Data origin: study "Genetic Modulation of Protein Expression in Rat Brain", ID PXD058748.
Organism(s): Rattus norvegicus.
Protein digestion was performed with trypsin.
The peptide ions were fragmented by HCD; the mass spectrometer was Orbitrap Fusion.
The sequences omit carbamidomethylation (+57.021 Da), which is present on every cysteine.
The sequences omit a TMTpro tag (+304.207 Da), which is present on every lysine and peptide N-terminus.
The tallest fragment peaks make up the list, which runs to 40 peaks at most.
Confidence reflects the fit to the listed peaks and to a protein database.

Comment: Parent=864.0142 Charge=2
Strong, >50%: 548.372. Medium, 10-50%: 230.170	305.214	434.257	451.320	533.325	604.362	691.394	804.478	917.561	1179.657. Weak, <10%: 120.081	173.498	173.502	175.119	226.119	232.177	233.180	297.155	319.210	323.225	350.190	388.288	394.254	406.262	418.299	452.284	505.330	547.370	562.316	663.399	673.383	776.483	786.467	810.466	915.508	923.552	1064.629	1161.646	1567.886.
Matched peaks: 451.320 y1; 548.372 y2; 663.399 y3; 810.466 y4; 923.552 y5; 434.257 b1; 533.325 b2; 604.362 b3; 691.394 b4; 804.478 b5; 917.561 b6; 1064.629 b7; 1179.657 b8; 673.383 b4-H2O; 786.467 b5-H2O; 1161.646 b8-H2O; 406.262 a1; 505.330 a2; 776.483 a5; 120.081 F immonium; 305.214 tag ion
Assignment: EVASLLFDPK 99%
Mods: only the fixed ones
Calculated mass: 1726.0162 Da
Error: -1.4 ppm
Explained intensity: 80%
Taxon: Rattus norvegicus